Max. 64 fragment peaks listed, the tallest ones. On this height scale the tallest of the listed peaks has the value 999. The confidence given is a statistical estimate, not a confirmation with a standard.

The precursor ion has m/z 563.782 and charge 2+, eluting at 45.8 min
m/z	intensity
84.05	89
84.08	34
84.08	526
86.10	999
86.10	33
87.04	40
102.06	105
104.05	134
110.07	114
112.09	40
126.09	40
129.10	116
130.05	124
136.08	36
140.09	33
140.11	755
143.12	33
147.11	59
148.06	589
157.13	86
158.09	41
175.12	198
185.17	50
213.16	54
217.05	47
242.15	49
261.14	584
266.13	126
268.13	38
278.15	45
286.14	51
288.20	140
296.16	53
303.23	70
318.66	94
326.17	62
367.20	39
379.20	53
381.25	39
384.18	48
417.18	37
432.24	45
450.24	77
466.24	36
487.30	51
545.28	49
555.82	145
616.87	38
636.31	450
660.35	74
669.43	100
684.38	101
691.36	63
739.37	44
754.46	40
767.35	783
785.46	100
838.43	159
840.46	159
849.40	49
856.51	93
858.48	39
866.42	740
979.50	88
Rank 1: HQK(prop)GEMVLE
Conf.: fairly high, 90%
Could also be: nothing close
Mods: propionylation on K3; Formula: C48H79N13O16S; Protein: Sphingolipid delta(4)-desaturase DES1 (DEGS1, O15121); Species: Homo sapiens; Residues whose order the peaks leave open: H1-Q2, G4-E5
Assignments:
84.05  immonium E-H2O
86.10  immonium L/I
102.06  immonium E
104.05  immonium M
110.07  immonium H
130.05  y1-H2O
148.06  y1
185.17  int(VL-CO)
213.16  int(VL)
242.15  int(K(prop)G)
261.14  y2
266.13  b2
318.66  b5++
384.18  b6++
432.24  b3-H2O
450.24  b3
636.31  b5
767.35  b6
838.43  a7
849.40  b7-NH3
866.42  b7
979.50  b8

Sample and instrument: The sample derives from Homo sapiens. Experimental condition: strain: U2OS; material: cells (histone gel bands from total extract). The protease used was trypsin. Mass spectrometer Q Exactive HF, fragmentation HCD.